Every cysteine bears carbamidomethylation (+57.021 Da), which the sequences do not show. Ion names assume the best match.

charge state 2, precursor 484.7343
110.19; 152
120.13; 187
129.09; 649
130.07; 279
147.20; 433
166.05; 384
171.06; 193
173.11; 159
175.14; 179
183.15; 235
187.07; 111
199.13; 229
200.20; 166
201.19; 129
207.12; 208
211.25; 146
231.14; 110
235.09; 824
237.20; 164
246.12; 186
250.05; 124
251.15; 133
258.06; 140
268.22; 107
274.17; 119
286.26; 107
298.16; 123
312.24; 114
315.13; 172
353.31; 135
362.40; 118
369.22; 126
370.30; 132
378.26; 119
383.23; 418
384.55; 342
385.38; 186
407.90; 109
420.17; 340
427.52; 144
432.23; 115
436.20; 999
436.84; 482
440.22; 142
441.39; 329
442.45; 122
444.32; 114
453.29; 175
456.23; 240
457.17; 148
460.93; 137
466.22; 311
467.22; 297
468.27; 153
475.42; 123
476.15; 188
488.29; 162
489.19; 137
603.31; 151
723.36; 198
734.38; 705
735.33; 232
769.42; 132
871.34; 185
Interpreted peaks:
- y1, 147.20
- y2, 246.12
- y4, 488.29
- y5, 603.31
- y6, 734.38
- y7, 871.34
- y7++, 436.20
- b2, 235.09
- b6, 723.36
- y1-H2O, 129.09
- a2, 207.12
- Imm-H, 110.19
- y6 iso1, 735.33
Suggested sequence: PHMDNQVK
Confidence: 99%
Close rivals: nothing close
Share of listed intensity explained: 35%
Bond coverage: 6 of 7
Protein: Reelin (RELN, P78509)
Protein positions: 942-949
Organism: Homo sapiens
Measured neutral mass: 967.454 Da
Specificity: one end was not made by the enzyme

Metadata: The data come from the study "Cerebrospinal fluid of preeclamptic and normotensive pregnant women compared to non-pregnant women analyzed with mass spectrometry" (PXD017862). Sample origin: Homo sapiens. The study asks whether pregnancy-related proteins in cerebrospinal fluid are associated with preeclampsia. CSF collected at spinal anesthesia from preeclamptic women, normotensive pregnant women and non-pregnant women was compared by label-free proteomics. Conditions of this sample: material: cerebrospinal fluid; clinical group: non-pregnant. The digest was prepared with trypsin. Acquisition: HCD on Orbitrap Fusion Lumos. Expect fragment mass errors of up to 0.5 m/z.